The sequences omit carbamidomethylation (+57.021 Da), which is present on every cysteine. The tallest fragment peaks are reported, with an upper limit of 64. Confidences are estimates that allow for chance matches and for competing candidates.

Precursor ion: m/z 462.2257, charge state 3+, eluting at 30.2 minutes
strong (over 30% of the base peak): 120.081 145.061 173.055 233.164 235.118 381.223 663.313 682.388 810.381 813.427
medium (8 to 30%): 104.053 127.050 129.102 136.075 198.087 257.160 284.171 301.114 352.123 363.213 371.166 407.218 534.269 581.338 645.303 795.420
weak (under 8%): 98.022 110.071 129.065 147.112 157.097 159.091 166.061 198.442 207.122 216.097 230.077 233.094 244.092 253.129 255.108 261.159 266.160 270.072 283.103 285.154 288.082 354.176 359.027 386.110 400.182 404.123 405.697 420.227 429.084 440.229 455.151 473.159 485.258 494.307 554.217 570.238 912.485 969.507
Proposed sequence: DGDGAGVMTSIPHK (0.90)
PTMs: none
Mass error: +7.2 ppm
Explained intensity: 58%
Cleavages seen: 11 of 13
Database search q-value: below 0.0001
Protein match: Glutamate synthase [NADH] (SMACR_02431, A0A8S8ZNE8)
Protein's organism: Sordaria macrospora
Neutral mass: 1383.655 Da
Order not shown by the fragments: D1-G2, G4-A5
Fragment ions: 104.05 = Imm-M | 110.07 = Imm-H | 129.07 = internal GA | 129.10 = y1-H2O | 145.06 = a2 | 147.11 = y1 | 157.10 = internal GV | 173.06 = b2 | 207.12 = internal PH-CO | 230.08 = internal GDG | 233.09 = internal MT | 235.12 = internal PH | 244.09 = internal DGA | 266.16 = y2-H2O | 270.07 = b3-H2O | 284.17 = y2 | 285.15 = internal GAGV | 288.08 = b3 | 301.11 = internal GDGA | 363.21 = y3-H2O | 381.22 = y3 | 407.22 = y7++ | 455.15 = b6-H2O | 473.16 = b6 | 485.26 = y9++ | 494.31 = y4 | 554.22 = b7-H2O | 581.34 = y5 | 682.39 = y6 | 795.42 = y7-H2O | 813.43 = y7 | 969.51 = y9
Probably co-isolated: LFENCLK (2+, m/z 462.24): 261.16 = b2 | 420.23 = y3 | 534.27 = y4 | 663.31 = y5 | 810.38 = y6

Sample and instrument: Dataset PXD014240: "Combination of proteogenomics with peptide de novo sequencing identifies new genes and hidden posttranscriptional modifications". The sample was sourced from Sordaria macrospora. The sample: strain: R19027 (wild type); genotype: wild type; genome: PRJNA391581; material: mycelium; time: 7 days; medium: BMM liquid medium; method: trypsin digestion, pH 8. Protease used: trypsin.